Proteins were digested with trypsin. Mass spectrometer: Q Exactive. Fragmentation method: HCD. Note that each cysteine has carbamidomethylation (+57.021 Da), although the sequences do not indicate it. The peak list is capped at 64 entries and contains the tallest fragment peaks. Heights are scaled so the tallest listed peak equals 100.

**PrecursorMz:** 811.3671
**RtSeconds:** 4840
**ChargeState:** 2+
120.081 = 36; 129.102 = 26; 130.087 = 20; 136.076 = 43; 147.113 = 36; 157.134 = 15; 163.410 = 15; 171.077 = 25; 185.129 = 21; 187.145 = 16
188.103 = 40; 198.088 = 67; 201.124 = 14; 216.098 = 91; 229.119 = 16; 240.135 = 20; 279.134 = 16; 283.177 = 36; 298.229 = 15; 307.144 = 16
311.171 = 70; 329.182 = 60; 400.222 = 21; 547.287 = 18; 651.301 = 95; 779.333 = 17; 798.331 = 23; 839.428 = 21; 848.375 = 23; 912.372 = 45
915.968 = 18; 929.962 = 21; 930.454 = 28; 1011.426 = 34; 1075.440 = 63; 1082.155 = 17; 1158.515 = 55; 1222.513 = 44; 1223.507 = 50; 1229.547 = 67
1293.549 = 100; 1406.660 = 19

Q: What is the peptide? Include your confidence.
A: NTIAFYNM(+15.99)PDYEK
Confidence in the match: 0.99

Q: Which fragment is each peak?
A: y(10) (1293.549), y(5) (651.301), b(2) (216.098), b(3)-H2O (311.171), b(2)-H2O (198.088), y(10)-CH4SO (1229.547), y(8) (1075.440), b(3) (329.182), y(9)-CH4SO (1158.515), y(9)+i (1223.507), y(7) (912.372), y(9) (1222.513), immonium Y (136.076), a(2) (188.103), immonium F (120.081), y(1) (147.113), y(1)-H2O (129.102), y(7)-CH4SO (848.375), y(6) (798.331), internal IA (185.129), b(4) (400.222), y(1)-NH3 (130.087), b(5) (547.287), internal IA-CO (157.134)